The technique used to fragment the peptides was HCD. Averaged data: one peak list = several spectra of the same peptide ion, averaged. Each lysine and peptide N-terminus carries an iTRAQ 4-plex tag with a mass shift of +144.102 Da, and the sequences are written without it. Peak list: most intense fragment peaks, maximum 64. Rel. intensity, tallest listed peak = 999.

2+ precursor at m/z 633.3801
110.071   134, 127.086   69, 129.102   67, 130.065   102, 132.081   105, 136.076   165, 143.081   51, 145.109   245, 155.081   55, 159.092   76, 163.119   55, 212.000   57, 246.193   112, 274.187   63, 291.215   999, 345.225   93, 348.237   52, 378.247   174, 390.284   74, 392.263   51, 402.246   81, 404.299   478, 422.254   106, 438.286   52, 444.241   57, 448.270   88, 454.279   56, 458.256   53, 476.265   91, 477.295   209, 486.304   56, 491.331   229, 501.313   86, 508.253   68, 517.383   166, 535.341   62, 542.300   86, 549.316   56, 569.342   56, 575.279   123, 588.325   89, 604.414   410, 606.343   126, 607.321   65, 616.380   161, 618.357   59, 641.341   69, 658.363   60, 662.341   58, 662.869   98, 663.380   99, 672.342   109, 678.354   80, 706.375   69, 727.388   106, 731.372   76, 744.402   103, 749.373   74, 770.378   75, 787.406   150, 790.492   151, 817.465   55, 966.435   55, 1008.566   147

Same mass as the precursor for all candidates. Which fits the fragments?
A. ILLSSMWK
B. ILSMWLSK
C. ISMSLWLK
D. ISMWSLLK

D, i.e. ISMWSLLK. The matched b and y ions number 3 for A, 4 for B, 6 for C and 10 for D.

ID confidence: 0.99
Peaks accounted for:
145.11 cleaved tag
159.09 imm. W
274.19 y1-NH3
291.22 y1
345.23 b2
404.30 y2
448.27 a3
458.26 b3-H2O
476.27 b3
517.38 y3
604.41 y4
662.34 b4
731.37 b5-H2O
749.37 b5
790.49 y5
1008.57 y7